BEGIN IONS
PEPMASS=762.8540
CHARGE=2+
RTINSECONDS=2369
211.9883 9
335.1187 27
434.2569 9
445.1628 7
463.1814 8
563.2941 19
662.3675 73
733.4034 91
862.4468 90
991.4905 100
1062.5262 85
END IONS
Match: (+304.21)-EEVAEEAQSGGD (prob. 99%)
PTMs: a TMTpro tag on the N-terminus
Elemental formula: C55[13C]7H98N14[15N]2O28
Monoisotopic mass: 1523.6912 Da
Error: +1.5 ppm
Matched intensity: 98%
Backbone bonds with an ion: 8 of 11
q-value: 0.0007
Protein's organism: Homo sapiens
Identified fragments:
991.4905	b6
733.4034	b4
862.4468	b5
1062.5262	b7
662.3675	b3
335.1187	y4
563.2941	b2
434.2569	b1
463.1814	y5
445.1628	y5-H2O

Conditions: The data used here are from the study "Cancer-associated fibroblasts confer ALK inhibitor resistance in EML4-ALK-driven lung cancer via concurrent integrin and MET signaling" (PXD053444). Species of origin: Homo sapiens. Sample conditions: run type: fraction series; extract: whole proteome (no phospho-enrichment); tmt channels: vehicle (DMSO) or ALK inhibitor (AL1), monoculture or coculture with fibroblasts, 4 replicates each; fraction: 17. Protease for the digest: trypsin. Mass spectrometer used: Q Exactive.